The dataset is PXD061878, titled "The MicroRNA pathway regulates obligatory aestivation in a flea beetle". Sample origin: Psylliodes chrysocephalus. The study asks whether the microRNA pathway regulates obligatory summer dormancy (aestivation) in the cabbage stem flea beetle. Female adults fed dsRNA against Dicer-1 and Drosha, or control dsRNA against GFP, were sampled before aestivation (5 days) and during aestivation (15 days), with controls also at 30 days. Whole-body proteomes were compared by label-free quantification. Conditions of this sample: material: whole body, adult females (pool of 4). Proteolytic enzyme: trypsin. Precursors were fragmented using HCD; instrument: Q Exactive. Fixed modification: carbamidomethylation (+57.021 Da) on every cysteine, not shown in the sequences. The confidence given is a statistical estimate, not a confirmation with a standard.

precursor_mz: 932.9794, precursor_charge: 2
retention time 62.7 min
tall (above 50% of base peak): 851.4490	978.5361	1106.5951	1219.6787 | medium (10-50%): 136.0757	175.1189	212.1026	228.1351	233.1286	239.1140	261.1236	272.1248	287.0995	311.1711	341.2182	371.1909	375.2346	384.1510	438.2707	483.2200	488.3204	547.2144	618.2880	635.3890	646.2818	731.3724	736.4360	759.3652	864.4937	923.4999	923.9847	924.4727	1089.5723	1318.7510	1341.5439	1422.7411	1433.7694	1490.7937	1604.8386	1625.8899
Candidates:
  YPNGDVIQNGATFLSIR (0.99)
Modifications: none
Chemical formula: C83H129N23O26
Calculated mass: 1863.9479 Da
Precursor error: -2.0 ppm
Share of listed intensity explained: 84%
Backbone bonds with an ion: 14 of 16
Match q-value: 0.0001
Protein's organism: Psylliodes chrysocephalus
Measured neutral mass: 1863.944 Da
Annotation: {"136.0757": "Imm-Y", "175.1189": "y1", "212.1026": "internal-PN", "233.1286": "a2", "261.1236": "b2", "272.1248": "internal-GDV", "287.0995": "internal-NGD", "341.2182": "internal-VIQ", "375.2346": "y3", "384.1510": "internal-PNGD", "483.2200": "internal-PNGDV", "488.3204": "y4", "547.2144": "b5", "618.2880": "a6", "635.3890": "y5", "646.2818": "b6", "731.3724": "a7", "736.4360": "y6", "759.3652": "b7", "851.4490": "y16^2", "864.4937": "y8", "924.4727": "p-17^2", "978.5361": "y9", "1089.5723": "y10-17", "1106.5951": "y10", "1219.6787": "y11", "1318.7510": "y12", "1433.7694": "y13", "1490.7937": "y14", "1604.8386": "y15"}